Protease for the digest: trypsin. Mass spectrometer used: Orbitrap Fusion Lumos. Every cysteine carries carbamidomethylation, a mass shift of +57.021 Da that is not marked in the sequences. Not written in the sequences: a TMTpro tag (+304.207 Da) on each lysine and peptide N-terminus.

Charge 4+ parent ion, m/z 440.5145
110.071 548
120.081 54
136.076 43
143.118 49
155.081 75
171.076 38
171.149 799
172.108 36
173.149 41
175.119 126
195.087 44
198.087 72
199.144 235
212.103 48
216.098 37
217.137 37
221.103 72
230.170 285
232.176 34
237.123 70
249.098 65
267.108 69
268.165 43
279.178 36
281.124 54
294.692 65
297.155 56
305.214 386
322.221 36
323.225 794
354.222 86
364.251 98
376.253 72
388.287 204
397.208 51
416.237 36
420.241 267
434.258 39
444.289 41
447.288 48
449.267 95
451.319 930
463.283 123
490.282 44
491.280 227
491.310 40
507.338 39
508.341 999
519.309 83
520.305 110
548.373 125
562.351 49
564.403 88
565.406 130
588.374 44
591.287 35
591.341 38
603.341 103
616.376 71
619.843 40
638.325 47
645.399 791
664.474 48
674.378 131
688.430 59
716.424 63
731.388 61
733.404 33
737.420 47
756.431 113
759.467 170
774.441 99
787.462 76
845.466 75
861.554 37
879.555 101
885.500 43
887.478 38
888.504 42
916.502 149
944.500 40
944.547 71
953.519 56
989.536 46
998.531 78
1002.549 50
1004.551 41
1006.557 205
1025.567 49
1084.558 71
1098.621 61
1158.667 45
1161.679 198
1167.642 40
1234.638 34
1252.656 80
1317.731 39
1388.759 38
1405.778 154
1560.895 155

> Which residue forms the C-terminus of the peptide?
That is lysine (K).

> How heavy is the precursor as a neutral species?
Evaluating 4 × (m/z − 1.00728) gives 1758.029 Da.

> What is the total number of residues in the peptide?
Its length is 12 residues.

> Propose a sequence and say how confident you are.
VVASGPGLEHGK (prob. 0.99)

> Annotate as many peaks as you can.
451.319: y1+, 508.341: y2+, 645.399: y3+, 774.441: y4+, 944.547: y6+, 1098.621: y8+, 491.310: y2-NH3+, 756.431: y4-H2O+, 1167.642: y9-H2O+, 619.843: y10-H2O++, 198.087: internal ASG-H2O, 212.103: internal GPG, 216.098: internal ASG, 268.165: internal PGL, 397.208: internal PGLE, 591.287: internal PGLEHG, 110.071: Imm-H, 305.214: intact tag

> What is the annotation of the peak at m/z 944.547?
The annotation at m/z 944.547 is y6+, which stands for the last 6 residues (GLEHGK), charge 1+.

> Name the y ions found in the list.
y1, y2, y3, y4, y6 and y8.